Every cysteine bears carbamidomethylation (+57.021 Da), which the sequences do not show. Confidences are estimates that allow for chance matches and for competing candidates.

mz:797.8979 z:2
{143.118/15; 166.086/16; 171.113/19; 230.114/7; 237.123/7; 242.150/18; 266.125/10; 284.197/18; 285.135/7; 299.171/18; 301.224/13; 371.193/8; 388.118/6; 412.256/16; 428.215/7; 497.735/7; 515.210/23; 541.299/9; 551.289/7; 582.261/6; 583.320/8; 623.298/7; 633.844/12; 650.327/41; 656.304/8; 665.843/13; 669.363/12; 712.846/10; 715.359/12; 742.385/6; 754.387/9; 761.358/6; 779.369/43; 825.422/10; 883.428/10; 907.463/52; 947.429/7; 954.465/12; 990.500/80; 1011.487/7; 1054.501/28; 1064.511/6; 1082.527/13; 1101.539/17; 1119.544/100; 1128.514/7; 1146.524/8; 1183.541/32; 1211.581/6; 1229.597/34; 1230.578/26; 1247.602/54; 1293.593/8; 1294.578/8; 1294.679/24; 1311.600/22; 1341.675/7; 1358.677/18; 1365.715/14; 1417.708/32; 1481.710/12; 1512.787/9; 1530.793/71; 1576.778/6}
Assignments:
| m/z | ion |
|---|---|
| 166.086 | y(1)+ +F |
| 237.123 | y(2)+ +A |
| 650.327 | y(5)+ +RQE |
| 779.369 | y(6)+ +E |
| 907.463 | y(7)+ +K |
| 1054.501 | y(8)+ +M[+15.9949] |
| 1183.541 | y(9)+ +E |
| 1311.600 | y(10)+ +Q |
| 656.304 | y(10)++ |
| 712.846 | y(11)++ +I |
| 1481.710 | y(12)+ +G |
| 171.113 | b(2)+ +LG |
| 284.197 | b(3)+ +I |
| 412.256 | b(4)+ +Q |
| 541.299 | b(5)+ +E |
| 551.289 | b(9)++ |
| 1358.677 | b(11)+ +QE |
| 715.359 | b(12)++ +A |
| 761.358 | y(6)-H2O+ |
| 990.500 | y(8)-CH4SO+ |
| 1119.544 | y(9)-CH4SO+ |
| 1247.602 | y(10)-CH4SO+ |
| 1293.593 | y(10)-H2O+ |
| 1294.578 | y(10)-NH3+ |
| 1417.708 | y(12)-CH4SO+ |
| 1294.679 | b(11)-CH4SO+ |
| 1365.715 | b(12)-CH4SO+ |
| 143.118 | a(2)+ |
| 299.171 | internal GIQ |
| 371.193 | internal IQE |
| 428.215 | internal GIQE |
Candidate: LGIQEM[+15.9949]KERQEAF
Chance of being right: 0.99
PTMs: oxidation on M6 | Theoretical neutral mass: 1593.7821 Da | Precursor error: -0.5 ppm | Matched intensity: 64% | Bonds covered: 11 of 12 | Protein match: Probable rRNA-processing protein EBP2 homolog (C18A3.3, Q09958) | Protein positions: 180-192 | Taxon: Caenorhabditis elegans | Measured neutral mass: 1593.781 Da | Order not shown by the fragments: Q10-E11

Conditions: Material from Caenorhabditis elegans was analysed. Sample conditions: strain: syp-4::ha(ie29); gfp::cosa-1(meIs8); genotype: HA-tagged SYP-4, GFP-tagged COSA-1; material: meiotic nuclei from germline; time: young adult (48 hours after L1); medium: peptone-enriched nematode growth medium with E. coli OP50; treatment: bait: anti-HA antibody (SYP-4::HA); extract: anti-HA immunoprecipitation, in-gel digestion. enzyme=chymotrypsin.